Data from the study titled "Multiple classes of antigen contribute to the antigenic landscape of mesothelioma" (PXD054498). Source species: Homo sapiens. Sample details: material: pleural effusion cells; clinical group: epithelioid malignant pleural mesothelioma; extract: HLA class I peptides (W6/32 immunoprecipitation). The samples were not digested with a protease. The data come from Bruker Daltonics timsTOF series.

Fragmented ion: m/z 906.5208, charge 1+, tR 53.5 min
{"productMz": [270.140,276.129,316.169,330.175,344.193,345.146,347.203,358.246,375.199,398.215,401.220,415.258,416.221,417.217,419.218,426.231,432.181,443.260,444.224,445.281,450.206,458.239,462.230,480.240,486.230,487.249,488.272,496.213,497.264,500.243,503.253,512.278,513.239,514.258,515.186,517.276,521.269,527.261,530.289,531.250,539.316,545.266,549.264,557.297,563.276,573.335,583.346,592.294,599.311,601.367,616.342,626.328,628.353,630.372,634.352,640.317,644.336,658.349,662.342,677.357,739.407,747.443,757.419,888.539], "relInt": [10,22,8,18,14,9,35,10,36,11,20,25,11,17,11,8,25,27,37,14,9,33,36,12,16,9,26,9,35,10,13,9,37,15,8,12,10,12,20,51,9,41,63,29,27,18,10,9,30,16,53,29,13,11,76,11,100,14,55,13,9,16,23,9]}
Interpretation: FAGVSSIIL
Chance of being right: 0.98
Molecular formula: C43H71N9O12
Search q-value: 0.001
From protein: Cytoplasmic dynein 1 heavy chain 1 (DYNC1H1, Q14204)
Organism: Homo sapiens
Observed mass: 905.514 Da
Annotated peaks:
276.129 b3
375.199 b4
462.230 b5
549.264 b6
662.342 b7
444.224 b5-H2O
531.250 b6-H2O
644.336 b7-H2O
757.419 b8-H2O
347.203 a4
521.269 a6
634.352 a7